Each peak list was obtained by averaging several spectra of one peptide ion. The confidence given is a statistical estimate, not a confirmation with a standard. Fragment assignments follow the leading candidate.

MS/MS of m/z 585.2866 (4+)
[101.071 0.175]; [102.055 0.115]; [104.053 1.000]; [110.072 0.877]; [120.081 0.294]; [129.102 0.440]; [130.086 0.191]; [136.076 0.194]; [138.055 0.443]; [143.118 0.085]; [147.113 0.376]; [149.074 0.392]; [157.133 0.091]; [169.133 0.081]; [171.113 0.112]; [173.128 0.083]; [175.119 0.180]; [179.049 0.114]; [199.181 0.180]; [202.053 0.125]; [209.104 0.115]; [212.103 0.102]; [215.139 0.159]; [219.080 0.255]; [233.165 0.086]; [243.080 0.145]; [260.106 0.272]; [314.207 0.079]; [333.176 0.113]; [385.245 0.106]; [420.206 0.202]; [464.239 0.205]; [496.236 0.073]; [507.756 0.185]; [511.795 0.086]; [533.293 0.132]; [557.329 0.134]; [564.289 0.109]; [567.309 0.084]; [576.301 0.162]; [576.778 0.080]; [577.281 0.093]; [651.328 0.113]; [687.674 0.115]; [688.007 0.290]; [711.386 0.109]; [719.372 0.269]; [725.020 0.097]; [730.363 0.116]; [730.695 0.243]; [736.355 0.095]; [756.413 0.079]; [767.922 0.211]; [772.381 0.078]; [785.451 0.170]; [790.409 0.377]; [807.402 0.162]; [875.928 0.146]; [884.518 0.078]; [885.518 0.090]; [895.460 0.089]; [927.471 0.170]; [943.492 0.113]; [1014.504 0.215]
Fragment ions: 101.071 immonium Q; 102.055 immonium E; 104.053 immonium M; 110.072 immonium H; 129.102 y1-H2O+; 130.086 y1-NH3+; 147.113 y1+; 209.104 int. HA; 243.080 b2-NH3+; 260.106 b2+; 333.176 y3+; 420.206 y4+; 464.239 y8++; 507.756 y9++; 533.293 y5+; 564.289 y10++; 719.372 y6+; 736.355 y20+++; 790.409 y7+; 807.402 y15++; 875.928 y16++; 927.471 y8+; 1014.504 y9+
Putative peptide: MQQTVHAEQSAISHAWLSGEK (confident, 99%)
PTMs: none; Chemical formula: C100H156N30O33S; Calculated monoisotopic mass: 2337.1172 Da; Matched intensity: 51%; Bonds covered: 13 of 20; Organism: Escherichia coli; Order not fixed by the main ion series: Q3-V5, A7-A11, G19-E20

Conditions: Sample organism: Escherichia coli. Dissociation method: HCD.